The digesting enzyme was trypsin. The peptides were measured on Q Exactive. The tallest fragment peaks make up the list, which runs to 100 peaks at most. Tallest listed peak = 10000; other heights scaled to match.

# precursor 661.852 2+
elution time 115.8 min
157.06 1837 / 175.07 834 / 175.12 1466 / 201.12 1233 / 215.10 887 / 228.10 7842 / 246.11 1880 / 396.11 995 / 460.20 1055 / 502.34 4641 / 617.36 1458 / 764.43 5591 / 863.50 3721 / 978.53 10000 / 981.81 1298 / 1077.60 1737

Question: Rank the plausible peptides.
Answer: SSAVDVFDTLLR [99%]

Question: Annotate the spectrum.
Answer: [(175.12, "y1"), (502.34, "y4"), (617.36, "y5"), (764.43, "y6"), (863.50, "y7"), (978.53, "y8"), (1077.60, "y9"), (175.07, "b2"), (246.11, "b3"), (460.20, "b5"), (157.06, "b2-H2O"), (228.10, "b3-H2O"), (215.10, "VD internal")]

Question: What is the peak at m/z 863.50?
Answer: mz=863.50; ion=y7; description=the last 7 residues (VFDTLLR), charge 1+

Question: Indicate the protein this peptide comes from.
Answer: ABC transporter multi-drug efflux transporter-like protein (THAPSDRAFT_36837, B8CA11, Thalassiosira pseudonana), residues 336 to 347.

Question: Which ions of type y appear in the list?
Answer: y1, y4, y5, y6, y7, y8 and y9.

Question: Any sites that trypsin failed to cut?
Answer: Missed cleavages: none.